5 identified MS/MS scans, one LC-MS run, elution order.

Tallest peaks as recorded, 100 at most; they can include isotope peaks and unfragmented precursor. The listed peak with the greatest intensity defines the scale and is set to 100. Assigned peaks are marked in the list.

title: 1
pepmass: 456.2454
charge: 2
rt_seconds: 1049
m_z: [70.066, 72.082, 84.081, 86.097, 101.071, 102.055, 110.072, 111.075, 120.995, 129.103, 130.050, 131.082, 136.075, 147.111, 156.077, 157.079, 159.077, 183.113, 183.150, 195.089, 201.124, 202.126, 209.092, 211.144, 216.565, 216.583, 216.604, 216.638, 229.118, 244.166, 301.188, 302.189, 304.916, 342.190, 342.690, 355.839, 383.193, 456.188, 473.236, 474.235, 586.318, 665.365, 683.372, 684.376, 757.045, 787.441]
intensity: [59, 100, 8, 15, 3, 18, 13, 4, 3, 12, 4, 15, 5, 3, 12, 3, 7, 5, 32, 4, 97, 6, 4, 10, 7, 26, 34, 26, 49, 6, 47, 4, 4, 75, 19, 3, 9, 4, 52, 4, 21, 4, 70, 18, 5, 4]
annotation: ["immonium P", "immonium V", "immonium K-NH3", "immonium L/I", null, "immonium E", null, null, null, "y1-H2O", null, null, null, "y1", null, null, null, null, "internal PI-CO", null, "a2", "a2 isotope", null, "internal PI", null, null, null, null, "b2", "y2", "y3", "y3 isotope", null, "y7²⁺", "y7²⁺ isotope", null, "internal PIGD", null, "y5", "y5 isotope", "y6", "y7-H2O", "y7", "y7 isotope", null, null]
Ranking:
1. VEPIGDGPK - 98%
Modifications: none
Chemical formula: C40H66N10O14
Precursor error: +0.3 ppm
Bond coverage: 6 of 8
Precursor neutral mass: 910.476 Da

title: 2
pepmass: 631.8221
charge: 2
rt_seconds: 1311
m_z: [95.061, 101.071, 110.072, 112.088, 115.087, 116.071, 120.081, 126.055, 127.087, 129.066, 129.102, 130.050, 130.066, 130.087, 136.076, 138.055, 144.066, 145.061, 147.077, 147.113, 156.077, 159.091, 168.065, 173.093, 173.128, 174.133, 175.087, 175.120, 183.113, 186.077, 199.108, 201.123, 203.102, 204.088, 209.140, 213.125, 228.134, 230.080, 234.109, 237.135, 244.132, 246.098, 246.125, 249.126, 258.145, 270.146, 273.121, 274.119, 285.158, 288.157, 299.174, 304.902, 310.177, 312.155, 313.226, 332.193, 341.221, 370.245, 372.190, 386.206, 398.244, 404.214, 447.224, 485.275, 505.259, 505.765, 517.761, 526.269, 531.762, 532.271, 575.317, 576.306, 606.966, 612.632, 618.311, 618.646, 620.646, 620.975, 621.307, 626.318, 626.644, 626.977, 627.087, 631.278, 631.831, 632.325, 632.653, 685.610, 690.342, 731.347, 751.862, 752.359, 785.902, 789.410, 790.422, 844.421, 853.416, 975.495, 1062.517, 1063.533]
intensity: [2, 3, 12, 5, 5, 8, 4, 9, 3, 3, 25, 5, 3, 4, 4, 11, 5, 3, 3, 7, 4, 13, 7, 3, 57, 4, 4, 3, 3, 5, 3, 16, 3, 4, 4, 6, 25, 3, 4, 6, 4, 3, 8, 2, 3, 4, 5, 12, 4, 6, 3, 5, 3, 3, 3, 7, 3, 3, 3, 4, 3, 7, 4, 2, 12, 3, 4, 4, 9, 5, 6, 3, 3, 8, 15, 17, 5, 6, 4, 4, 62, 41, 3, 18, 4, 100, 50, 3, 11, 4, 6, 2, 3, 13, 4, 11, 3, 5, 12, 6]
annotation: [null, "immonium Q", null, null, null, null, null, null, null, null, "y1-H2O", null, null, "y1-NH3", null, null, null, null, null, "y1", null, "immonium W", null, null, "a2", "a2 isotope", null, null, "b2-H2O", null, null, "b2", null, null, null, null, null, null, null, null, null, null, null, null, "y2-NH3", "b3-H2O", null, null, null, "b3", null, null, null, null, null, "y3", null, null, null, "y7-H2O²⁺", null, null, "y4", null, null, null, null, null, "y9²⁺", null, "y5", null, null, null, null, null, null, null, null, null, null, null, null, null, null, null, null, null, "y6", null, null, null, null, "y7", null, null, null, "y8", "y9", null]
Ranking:
1. SISWVDKDGQK - 99%
Modifications: none
Chemical formula: C55H87N15O19
Precursor error: -0.5 ppm
Bond coverage: 8 of 10
Precursor neutral mass: 1261.630 Da

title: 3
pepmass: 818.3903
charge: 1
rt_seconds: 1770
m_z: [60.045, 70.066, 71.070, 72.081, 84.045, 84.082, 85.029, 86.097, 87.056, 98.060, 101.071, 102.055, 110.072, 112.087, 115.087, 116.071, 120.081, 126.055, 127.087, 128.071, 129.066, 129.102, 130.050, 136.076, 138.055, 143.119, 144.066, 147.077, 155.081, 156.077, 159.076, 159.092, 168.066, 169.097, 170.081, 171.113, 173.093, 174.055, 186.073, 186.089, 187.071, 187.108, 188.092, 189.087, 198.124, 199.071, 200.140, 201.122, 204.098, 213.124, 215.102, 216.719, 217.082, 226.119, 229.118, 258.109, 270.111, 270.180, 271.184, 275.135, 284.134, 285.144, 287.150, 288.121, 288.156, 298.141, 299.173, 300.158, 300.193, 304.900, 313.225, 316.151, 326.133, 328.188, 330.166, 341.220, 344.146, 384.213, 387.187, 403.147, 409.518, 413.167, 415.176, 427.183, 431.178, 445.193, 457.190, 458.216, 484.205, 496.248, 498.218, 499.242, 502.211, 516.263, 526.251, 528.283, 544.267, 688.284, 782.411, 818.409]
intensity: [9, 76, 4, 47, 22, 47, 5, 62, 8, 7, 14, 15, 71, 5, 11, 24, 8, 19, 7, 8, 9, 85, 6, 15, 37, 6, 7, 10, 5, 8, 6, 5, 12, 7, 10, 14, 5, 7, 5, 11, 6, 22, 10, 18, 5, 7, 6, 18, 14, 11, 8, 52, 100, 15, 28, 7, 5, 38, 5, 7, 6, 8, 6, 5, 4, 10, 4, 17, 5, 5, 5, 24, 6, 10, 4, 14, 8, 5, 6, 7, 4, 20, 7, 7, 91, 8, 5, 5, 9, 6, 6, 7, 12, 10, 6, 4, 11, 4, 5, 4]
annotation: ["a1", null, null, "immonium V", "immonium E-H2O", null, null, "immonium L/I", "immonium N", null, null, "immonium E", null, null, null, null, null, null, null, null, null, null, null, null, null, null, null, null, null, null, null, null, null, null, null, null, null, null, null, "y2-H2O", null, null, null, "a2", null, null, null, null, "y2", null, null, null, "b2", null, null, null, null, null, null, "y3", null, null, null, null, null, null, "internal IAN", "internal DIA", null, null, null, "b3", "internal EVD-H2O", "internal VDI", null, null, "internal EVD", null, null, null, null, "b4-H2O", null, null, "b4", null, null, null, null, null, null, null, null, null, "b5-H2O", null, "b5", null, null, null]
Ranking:
1. SEVDIANA - 85%
2. something unlisted - 15%
Modifications: none
Chemical formula: C33H55N9O15
Precursor error: +1.5 ppm
Bond coverage: 5 of 7
Precursor neutral mass: 817.383 Da

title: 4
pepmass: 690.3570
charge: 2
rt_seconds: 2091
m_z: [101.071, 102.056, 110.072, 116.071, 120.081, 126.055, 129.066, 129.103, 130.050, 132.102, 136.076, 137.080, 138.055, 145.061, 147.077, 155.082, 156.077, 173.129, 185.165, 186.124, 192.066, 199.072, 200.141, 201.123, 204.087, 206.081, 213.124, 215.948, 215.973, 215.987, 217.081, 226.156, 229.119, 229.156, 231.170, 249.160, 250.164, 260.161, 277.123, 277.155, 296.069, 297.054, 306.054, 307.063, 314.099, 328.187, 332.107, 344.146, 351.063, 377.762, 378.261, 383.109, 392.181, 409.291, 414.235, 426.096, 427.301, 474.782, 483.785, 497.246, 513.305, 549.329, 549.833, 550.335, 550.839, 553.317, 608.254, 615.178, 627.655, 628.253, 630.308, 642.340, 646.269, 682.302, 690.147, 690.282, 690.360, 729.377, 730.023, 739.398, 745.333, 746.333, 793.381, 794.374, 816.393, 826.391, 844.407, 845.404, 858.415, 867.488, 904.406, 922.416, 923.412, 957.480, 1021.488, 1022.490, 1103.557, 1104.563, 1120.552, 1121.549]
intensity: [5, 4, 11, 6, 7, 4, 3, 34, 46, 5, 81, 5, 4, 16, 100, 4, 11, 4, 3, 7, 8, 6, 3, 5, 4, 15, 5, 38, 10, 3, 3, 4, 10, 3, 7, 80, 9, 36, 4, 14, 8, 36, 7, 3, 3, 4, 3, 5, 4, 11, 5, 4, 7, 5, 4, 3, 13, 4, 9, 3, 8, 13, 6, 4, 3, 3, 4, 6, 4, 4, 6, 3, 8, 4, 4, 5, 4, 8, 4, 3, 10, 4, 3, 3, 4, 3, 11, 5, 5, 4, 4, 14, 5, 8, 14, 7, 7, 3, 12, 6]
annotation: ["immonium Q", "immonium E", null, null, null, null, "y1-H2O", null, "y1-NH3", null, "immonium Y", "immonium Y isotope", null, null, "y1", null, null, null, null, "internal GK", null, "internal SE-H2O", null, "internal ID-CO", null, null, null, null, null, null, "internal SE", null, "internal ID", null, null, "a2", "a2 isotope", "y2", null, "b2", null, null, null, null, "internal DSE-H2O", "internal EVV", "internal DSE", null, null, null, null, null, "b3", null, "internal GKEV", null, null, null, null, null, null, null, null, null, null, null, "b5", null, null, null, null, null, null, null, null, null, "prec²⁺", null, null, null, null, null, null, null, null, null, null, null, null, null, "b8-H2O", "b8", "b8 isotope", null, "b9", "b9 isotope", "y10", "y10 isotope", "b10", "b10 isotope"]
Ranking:
1. YIDSEGKEVVIQ - 98%
Modifications: none
Chemical formula: C61H98N14O22
Precursor error: +1.0 ppm
Bond coverage: 7 of 11
Precursor neutral mass: 1378.699 Da

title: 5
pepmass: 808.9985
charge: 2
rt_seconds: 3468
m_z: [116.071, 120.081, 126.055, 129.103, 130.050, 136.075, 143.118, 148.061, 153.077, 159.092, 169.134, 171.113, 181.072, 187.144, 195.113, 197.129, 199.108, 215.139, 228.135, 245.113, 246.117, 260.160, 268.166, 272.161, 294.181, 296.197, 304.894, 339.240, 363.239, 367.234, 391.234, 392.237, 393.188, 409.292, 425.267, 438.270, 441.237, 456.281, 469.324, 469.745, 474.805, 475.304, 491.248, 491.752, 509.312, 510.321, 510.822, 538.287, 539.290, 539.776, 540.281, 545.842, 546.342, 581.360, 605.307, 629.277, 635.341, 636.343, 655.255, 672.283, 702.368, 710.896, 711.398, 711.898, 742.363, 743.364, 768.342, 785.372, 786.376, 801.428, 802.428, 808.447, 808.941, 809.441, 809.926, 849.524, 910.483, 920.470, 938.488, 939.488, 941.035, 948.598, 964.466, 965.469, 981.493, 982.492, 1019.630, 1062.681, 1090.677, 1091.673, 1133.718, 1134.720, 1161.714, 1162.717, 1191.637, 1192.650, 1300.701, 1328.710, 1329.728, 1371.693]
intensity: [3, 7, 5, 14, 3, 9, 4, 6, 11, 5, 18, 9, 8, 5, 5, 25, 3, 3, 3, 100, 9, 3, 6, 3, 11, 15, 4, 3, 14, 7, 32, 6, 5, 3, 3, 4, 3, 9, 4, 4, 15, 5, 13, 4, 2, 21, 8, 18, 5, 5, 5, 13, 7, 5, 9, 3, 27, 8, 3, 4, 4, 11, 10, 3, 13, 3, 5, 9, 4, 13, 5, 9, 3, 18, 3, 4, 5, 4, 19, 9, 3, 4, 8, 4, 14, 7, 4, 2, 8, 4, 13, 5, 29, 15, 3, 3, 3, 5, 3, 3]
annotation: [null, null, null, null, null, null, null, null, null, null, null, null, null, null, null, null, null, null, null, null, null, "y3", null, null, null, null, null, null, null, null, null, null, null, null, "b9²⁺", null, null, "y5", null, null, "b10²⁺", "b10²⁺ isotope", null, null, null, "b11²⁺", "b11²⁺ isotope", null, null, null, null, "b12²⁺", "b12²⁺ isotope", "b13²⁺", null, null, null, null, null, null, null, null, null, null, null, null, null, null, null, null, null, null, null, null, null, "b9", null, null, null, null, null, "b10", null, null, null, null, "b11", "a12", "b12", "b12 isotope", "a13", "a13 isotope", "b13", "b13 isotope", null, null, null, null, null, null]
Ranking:
1. IVAARAAPVVAAAPVVAA - 90%
Modifications: none
Chemical formula: C74H129N21O19
Precursor error: +3.1 ppm
Bond coverage: 6 of 17
Precursor neutral mass: 1615.982 Da

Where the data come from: Origin (species): Hermetia illucens. The study looks for antimicrobial peptides that black soldier fly larvae make when challenged with the sulfate-reducing bacterium Desulfovibrio vulgaris. Fifth-instar larvae injected with D. vulgaris were compared with untreated control larvae by peptidomics, and upregulated peptides were screened as antimicrobial candidates. Recorded for this sample: material: whole larvae; time: fifth-instar larvae, 24 h after challenge; treatment: untreated control; extract: 8 M urea lysate, ultrafiltration filtrate (peptides). Peptides analyzed as is, no protease digest. Run on Q Exactive HF-X, fragmented with HCD.